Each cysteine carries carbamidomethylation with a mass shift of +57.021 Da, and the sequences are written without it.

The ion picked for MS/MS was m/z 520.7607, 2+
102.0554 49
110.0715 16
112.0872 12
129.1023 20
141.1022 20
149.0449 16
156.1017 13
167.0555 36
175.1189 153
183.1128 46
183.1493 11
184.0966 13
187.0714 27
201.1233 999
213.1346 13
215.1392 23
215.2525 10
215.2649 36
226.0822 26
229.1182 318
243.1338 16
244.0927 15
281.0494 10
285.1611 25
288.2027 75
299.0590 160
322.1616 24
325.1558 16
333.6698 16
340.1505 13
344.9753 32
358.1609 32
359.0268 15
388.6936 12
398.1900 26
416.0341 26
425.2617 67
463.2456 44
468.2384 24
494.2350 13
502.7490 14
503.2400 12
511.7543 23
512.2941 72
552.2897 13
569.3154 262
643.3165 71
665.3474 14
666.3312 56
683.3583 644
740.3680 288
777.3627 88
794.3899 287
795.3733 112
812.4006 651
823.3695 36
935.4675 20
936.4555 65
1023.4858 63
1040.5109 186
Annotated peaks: {"175.12": "y1", "288.20": "y2", "425.26": "y3", "512.29": "y4", "569.32": "y5", "285.16": "y5^2+", "683.36": "y6", "812.40": "y7", "463.25": "y8^2+", "229.12": "b2", "358.16": "b3", "552.29": "y5-NH3", "665.35": "y6-H2O", "666.33": "y6-NH3", "333.67": "y6-NH3^2+", "794.39": "y7-H2O", "795.37": "y7-NH3", "398.19": "y7-NH3^2+", "340.15": "b3-H2O", "201.12": "a2", "511.75": "precursor-H2O^2+", "1040.51": "precursor", "215.14": "int(LE-CO)", "226.08": "int(EN-H2O)", "243.13": "int(LE)", "244.09": "int(EN)", "102.06": "imm. E", "110.07": "imm. H", "112.09": "imm. R-NH3"}
Top candidate: DLENGSHIR (prob. 0.99)
Formula: C42H69N15O16 | Monoisotopic mass: 1039.5047 Da | Precursor mass error: +2.1 ppm | Backbone bonds with an ion: 8 of 8 | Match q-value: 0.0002 | Protein match: DNA replication licensing factor MCM3 (MCM3, P25205) | Organism: Homo sapiens | Precursor neutral mass: 1039.507 Da | Residues the ladder does not order: none

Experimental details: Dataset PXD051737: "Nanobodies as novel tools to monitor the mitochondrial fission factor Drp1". The origin of the sample is Homo sapiens. Sample details: strain: U2OS; material: cell lysate pull-down (bound fraction); extract: nanotrap immunoprecipitation. Digestion enzyme: trypsin. Source instrument: Q Exactive HF. Charge deconvolution was applied to those fragments whose charge was readable.